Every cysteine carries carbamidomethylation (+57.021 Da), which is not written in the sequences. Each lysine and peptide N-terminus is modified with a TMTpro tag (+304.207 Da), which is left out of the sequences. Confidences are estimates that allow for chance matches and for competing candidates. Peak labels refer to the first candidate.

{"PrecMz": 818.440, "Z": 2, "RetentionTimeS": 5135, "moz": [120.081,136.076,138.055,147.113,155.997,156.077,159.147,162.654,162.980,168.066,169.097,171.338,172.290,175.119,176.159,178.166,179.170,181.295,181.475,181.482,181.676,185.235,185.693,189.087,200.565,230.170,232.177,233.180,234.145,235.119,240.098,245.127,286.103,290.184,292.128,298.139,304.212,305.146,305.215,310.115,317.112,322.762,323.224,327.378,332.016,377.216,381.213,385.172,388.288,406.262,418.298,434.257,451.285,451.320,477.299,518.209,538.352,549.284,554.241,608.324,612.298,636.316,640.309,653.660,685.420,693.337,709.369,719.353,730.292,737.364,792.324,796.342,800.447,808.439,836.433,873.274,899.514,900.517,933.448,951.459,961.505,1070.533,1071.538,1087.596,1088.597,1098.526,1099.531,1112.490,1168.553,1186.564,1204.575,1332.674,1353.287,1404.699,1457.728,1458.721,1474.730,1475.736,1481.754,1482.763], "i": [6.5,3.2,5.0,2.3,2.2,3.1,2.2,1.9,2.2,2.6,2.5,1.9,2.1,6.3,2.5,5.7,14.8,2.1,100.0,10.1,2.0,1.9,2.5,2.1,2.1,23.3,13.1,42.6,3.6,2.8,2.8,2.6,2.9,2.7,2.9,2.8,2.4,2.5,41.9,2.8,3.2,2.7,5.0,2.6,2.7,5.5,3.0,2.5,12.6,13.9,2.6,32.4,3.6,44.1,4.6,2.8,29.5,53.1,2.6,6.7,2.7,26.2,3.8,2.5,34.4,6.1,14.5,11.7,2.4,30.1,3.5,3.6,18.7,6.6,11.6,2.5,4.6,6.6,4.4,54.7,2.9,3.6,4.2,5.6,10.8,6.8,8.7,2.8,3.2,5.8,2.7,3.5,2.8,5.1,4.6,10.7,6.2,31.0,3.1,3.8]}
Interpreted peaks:
y1 +K 451.320
y2 +S 538.352
y3 +F 685.420
y4 +D 800.447
y5 +V 899.514
y7 +ST 1087.596
b1 +E 434.257
b2 +N[Deamidated] 549.284
b3 +S 636.316
b4 +T 737.364
b5 +V 836.433
b6 +D 951.459
b7 +F 1098.526
b4-H2O 719.353
b6-H2O 933.448
a1 406.262
a3 608.324
a4 709.369
a5 808.439
a7 1070.533
int. ST 189.087
F immonium 120.081
cleaved tag 305.215
a7 iso1 1071.538
b7 iso1 1099.531
What it could be:
1. EN[Deamidated]STVDFSK: confident
Calculated monoisotopic mass: 1634.8649 Da | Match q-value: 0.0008 | Order taken from the database: none

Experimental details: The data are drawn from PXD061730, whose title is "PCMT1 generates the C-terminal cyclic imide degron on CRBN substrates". Species in the dataset: Homo sapiens and Mus musculus. Experimental condition: run type: fraction series; material: hippocampus; tmt channels: wild type and Crbn knockout mice (4 each); fraction: 14. The proteins underwent trypsin digestion. Spectra were recorded on Orbitrap Eclipse using HCD fragmentation.